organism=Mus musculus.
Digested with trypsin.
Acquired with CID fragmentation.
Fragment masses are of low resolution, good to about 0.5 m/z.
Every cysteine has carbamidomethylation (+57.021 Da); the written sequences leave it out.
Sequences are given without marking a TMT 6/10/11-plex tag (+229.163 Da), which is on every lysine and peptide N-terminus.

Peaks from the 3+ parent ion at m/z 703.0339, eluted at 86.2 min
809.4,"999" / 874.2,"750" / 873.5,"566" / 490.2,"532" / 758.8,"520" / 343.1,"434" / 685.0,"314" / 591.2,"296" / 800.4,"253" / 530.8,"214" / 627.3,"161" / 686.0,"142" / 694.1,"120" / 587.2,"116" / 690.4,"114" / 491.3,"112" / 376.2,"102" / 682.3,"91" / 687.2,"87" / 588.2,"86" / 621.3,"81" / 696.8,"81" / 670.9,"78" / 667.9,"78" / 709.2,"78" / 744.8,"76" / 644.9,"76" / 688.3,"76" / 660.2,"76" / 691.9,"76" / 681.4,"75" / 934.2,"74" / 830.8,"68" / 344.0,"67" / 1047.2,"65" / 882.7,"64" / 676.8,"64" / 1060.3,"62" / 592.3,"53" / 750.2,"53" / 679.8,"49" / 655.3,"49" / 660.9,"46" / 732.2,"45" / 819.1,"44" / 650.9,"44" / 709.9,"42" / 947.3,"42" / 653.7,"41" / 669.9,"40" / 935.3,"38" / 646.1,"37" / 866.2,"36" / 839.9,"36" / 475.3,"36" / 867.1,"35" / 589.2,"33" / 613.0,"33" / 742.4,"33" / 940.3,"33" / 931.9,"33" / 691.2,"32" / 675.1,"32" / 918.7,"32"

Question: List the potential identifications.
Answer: GSISDGSNILDEVTFPAR
Estimated probability: 0.99

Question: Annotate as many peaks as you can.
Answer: y3+ 343.1; y4+ 490.2; y5+ 591.2; y6+ 690.4; y12++ 681.4; b8+ 947.3; b9++ 530.8; b10++ 587.2; b13++ 758.8; b14++ 809.4; b14-H2O++ 800.4; b15-H2O++ 874.2; y4+ M+1 491.3; y5+ M+1 592.3; y6+ M+1 691.2

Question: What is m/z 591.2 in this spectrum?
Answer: m/z: 591.2 | Ion: y5+ | Description: the last 5 residues (TFPAR), charge 1+

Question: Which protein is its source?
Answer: Membrane protein MLC1 (Mlc1, Q8VHK5), residues 182 to 199.

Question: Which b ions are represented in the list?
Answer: b8, b9, b10, b13 and b14.